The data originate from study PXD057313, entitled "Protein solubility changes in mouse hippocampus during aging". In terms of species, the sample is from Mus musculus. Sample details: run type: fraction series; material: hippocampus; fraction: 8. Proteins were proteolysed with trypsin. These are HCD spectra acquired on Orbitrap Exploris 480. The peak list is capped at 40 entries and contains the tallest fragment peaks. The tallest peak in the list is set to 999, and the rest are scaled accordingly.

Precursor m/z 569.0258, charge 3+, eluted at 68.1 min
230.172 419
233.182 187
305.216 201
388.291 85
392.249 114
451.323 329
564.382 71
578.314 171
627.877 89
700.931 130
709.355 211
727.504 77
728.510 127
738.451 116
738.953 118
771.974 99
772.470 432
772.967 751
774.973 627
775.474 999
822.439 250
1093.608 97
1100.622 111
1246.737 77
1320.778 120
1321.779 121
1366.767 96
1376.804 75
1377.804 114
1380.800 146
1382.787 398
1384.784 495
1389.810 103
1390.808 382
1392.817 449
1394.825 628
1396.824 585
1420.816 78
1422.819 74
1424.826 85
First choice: [+304.2071]-SGEMIK[+304.2071]K[+304.2071] (prob. 0.90)
Calculated monoisotopic mass: 1704.0426 Da
Error: +7.6 ppm
Explained intensity: 15%
Backbone bonds with an ion: 5 of 6
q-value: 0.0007
Protein match: Far upstream element-binding protein 2 (Khsrp, Q3U0V1)
Protein positions: 342-348
Species: Mus musculus
Order taken from the database: G2-E3
Fragment ions: 305.22 (cleaved tag) | 392.25 (b1) | 451.32 (y1) | 564.38 (y4 2+) | 578.31 (b3) | 627.88 (b6 2+) | 709.36 (b4) | 822.44 (b5)